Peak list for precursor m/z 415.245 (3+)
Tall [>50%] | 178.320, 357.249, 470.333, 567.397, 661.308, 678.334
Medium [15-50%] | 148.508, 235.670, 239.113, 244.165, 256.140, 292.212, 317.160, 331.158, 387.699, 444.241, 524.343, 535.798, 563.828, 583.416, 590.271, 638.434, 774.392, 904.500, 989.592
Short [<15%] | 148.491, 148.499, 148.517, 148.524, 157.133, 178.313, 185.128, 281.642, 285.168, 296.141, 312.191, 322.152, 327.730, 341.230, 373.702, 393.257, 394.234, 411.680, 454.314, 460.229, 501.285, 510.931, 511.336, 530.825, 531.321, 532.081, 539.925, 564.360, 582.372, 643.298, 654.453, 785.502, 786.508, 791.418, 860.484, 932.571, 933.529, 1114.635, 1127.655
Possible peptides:
- THGFFALIIPK	0.99
Mods: none
Calculated monoisotopic mass: 1242.7125 Da
Intensity explained: 75%
Backbone bonds with an ion: 10 of 10
Measured neutral mass: 1242.713 Da
Order not shown by the fragments: none
Assigned peaks: {"157.133": "int AL-CO", "185.128": "int AL", "235.670": "y4^2+", "239.113": "b2", "244.165": "y2", "256.140": "c2", "292.212": "y5^2+", "322.152": "b6-H2O^2+", "327.730": "y6^2+", "331.158": "b6^2+", "341.230": "z3", "357.249": "y3", "387.699": "b7^2+", "393.257": "z7^2+", "444.241": "b8^2+", "454.314": "z4", "460.229": "c4", "470.333": "y4", "563.828": "z10^2+", "567.397": "z5", "583.416": "y5", "590.271": "b5", "638.434": "z6", "643.298": "b6-H2O", "654.453": "y6", "661.308": "b6", "678.334": "c6", "774.392": "b7", "785.502": "z7", "786.508": "z7+H", "791.418": "c7", "904.500": "c8", "932.571": "z8", "989.592": "z9", "1114.635": "c10", "1127.655": "z10+H"}

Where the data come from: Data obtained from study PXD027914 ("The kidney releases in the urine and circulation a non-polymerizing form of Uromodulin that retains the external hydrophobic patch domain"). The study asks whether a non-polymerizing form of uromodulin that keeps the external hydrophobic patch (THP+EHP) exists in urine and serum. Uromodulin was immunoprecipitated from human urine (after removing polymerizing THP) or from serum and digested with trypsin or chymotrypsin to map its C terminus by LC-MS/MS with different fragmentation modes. Recorded for this sample: organism: Homo sapiens; method: Orbitrap Fusion Lumos, trypsin digest, EThcD. Protease for the digest: trypsin. The peptide ions were fragmented by EThcD.